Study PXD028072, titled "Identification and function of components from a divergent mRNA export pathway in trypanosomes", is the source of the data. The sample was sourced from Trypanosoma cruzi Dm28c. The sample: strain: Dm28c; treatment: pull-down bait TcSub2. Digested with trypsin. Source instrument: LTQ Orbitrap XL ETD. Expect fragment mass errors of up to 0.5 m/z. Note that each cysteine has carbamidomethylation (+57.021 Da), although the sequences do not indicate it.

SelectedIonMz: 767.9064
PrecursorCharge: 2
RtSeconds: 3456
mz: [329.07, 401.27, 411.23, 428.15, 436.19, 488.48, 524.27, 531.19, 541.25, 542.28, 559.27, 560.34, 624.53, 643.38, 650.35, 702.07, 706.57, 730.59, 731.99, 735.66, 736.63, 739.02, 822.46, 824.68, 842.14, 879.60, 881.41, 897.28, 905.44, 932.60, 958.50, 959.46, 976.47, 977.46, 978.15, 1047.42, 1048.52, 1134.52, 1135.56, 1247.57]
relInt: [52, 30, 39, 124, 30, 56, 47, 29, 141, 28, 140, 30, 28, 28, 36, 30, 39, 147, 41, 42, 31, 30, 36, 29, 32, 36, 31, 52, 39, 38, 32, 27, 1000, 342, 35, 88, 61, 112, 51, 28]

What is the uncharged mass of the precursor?
A neutral mass of 1533.798 Da follows from (m/z − 1.00728) × 2.

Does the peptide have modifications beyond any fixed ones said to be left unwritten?
No, none.

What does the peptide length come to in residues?
Residues: 15.

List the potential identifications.
GMVLSAPGATTLFNR, 0.99

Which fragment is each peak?
b4 = 401.27 | y3 = 436.19 | y10++ = 524.27 | b6-H2O = 541.25 | b6 = 559.27 | b6 isotope = 560.34 | y12++ = 624.53 | y5 = 650.35 | y14-H2O++ = 730.59 | y7 = 822.46 | y8 = 879.60 | y9 = 976.47 | y9 isotope = 977.46 | y10 = 1047.42 | y10 isotope = 1048.52 | y11 = 1134.52 | y11 isotope = 1135.56 | y12 = 1247.57

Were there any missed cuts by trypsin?
None.

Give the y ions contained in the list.
y3, y5, y7, y8, y9, y10, y11 and y12.

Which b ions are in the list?
b4 and b6.